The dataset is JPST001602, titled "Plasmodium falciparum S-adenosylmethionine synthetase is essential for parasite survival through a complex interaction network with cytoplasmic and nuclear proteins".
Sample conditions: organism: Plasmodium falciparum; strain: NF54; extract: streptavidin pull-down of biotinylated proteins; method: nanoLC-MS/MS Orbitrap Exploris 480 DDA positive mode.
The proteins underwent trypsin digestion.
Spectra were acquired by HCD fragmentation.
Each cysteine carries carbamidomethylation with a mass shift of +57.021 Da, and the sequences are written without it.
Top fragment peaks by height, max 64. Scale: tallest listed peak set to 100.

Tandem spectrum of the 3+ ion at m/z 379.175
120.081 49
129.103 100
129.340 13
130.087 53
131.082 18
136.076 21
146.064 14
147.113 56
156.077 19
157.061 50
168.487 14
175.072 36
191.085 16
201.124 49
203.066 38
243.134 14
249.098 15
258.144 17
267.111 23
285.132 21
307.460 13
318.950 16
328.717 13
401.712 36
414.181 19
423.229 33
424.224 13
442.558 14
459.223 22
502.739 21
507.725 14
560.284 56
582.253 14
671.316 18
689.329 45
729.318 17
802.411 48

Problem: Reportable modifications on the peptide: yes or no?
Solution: No, nothing to report.

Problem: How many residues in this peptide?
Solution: A total of 9 residues.

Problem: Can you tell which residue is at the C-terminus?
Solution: Lysine (K)

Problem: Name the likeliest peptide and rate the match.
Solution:
1. MSDLEHFEK (99%)

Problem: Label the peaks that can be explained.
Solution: 147.113 -> y1 | 423.229 -> y3 | 560.284 -> y4 | 689.329 -> y5 | 802.411 -> y6 | 401.712 -> y6²⁺ | 459.223 -> y7²⁺ | 502.739 -> y8²⁺ | 129.103 -> y1-H2O | 130.087 -> y1-NH3 | 258.144 -> y2-H2O | 671.316 -> y5-H2O | 191.085 -> a2 | 175.072 -> internal SD-CO | 203.066 -> internal SD | 243.134 -> internal LE | 249.098 -> internal EH-H2O | 267.111 -> internal EH | 414.181 -> internal EHF | 120.081 -> immonium F

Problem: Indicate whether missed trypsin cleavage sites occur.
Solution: Count: 0.

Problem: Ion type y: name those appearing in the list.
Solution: y1, y3, y4, y5, y6, y7 and y8.

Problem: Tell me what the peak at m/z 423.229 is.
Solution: Peak m/z 423.229 -> y3: the last 3 residues (FEK), charge 1+.